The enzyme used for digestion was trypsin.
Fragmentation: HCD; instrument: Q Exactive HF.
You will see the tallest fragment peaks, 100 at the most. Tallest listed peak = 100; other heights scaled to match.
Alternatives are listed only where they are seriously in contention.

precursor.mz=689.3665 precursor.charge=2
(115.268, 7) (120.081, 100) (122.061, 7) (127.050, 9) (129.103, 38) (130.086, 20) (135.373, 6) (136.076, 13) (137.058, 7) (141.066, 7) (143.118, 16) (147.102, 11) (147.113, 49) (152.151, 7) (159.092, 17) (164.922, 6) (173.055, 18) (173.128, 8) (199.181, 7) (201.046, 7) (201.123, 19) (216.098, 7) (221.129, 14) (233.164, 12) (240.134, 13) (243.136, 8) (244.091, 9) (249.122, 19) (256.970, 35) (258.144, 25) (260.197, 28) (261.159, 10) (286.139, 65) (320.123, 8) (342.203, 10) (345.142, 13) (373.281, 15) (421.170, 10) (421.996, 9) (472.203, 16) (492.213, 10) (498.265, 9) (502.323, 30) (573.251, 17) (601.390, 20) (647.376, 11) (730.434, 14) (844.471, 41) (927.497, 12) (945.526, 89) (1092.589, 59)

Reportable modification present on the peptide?
No, there is none to report.

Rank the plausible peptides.
GDIFTNEVEIIK - 0.99

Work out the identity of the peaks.
y1 = 147.11 | y2 = 260.20 | y3 = 373.28 | y4 = 502.32 | y5 = 601.39 | y6 = 730.43 | y7 = 844.47 | y8 = 945.53 | y9 = 1092.59 | b2 = 173.06 | b3 = 286.14 | y1-H2O = 129.10 | y1-NH3 = 130.09 | a3 = 258.14 | internal TN = 216.10 | internal FT-CO = 221.13 | internal IF-CO = 233.16 | internal EI = 243.14 | internal NE = 244.09 | internal FT = 249.12 | internal IF = 261.16 | internal VEI = 342.20 | internal TNE = 345.14 | internal NEVE = 472.20 | imm(F) = 120.08

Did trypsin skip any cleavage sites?
No.

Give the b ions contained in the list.
b2 and b3.

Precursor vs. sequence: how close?
The calculated m/z equals 689.3666; accordingly, the error equals -0.2 ppm.